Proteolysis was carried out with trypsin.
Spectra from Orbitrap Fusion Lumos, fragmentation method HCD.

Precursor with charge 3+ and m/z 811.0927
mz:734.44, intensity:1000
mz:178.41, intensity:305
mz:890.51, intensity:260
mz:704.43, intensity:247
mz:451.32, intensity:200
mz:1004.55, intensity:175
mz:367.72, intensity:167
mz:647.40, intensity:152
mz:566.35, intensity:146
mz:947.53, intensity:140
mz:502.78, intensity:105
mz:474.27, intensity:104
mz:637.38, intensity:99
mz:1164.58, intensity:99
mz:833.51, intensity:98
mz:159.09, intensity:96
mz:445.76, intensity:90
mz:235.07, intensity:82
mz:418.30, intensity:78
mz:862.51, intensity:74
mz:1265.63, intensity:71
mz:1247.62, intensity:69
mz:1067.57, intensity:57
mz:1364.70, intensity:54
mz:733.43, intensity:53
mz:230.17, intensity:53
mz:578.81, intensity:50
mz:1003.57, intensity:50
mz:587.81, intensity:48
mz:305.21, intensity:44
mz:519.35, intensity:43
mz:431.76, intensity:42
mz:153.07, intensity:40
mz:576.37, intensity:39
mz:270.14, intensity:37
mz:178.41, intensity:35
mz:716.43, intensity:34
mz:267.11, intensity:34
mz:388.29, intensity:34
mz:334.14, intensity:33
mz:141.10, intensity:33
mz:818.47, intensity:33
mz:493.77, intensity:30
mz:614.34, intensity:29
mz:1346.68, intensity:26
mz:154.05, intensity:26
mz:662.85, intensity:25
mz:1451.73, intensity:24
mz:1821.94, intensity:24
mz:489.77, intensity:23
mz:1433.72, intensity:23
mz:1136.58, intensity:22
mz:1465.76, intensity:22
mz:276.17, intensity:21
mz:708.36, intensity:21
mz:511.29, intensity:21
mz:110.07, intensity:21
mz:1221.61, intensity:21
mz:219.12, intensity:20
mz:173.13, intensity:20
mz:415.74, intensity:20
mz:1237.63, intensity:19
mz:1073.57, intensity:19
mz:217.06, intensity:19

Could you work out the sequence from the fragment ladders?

The precursor, m/z 811.0927 with charge state 3+, has neutral mass 2430.256 Da.

y ions: C-terminus first, starting mass water plus a proton (19.018):
y1 451.32: +432.30 = K(+304.21)
y2 566.35: +115.03 = D
y3 637.38: +71.03 = A
y4 734.44: +97.06 = P
y5 833.51: +99.07 = V
y7 1067.57: +234.06 = a gap consistent with M(+15.99) + S
From: last y ion; to: whole peptide (MH+); difference: 1363.69 = a gap that this step does not resolve

b series, reading in from the N-terminus, initial value a proton (1.007):
b1 418.30: +417.29 = L/I with the terminal +304.21
b2 519.35: +101.05 = T
b3 576.37: +57.02 = G
b4 647.40: +71.03 = A
b5 704.43: +57.03 = G
b6 890.51: +186.08 = W
b7 947.53: +57.02 = G
b8 1004.55: +57.02 = G
b9 1164.58: +160.03 = C(+57.02)
b10 1265.63: +101.05 = T
b11 1364.70: +99.07 = V
b12 1451.73: +87.03 = S

Across the two ladders, b 1451.73 to the complement of y 833.51: 147.03 = M(+15.99)

The assignment is (+304.21)-LTGAGWGGC(+57.02)TVSM(+15.99)VPADK(+304.21), and calculation gives its mass as 2430.253 Da. The masses do not tell L from I, so that choice is not read from the ladders.

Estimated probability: 99%
Peak assignments: 734.44 = y4 | 890.51 = b6 | 704.43 = b5 | 451.32 = y1 | 1004.55 = b8 | 367.72 = y4^2+ | 647.40 = b4 | 566.35 = y2 | 947.53 = b7 | 637.38 = y3 | 1164.58 = b9 | 833.51 = y5 | 159.09 = Imm-W | 235.07 = internal-SM(+15.99) | 418.30 = b1 | 862.51 = a6 | 1265.63 = b10 | 1247.62 = b10-H2O | 1067.57 = y7 | 1364.70 = b11 | 1003.57 = y7-CH4SO | 305.21 = cleaved tag | 519.35 = b2 | 576.37 = b3 | 716.43 = y4-H2O | 334.14 = internal-VSM(+15.99) | 1346.68 = b11-H2O | 1451.73 = b12 | 1433.72 = b12-H2O | 1136.58 = a9 | 1237.63 = a10 | 217.06 = internal-SM(+15.99)-H2O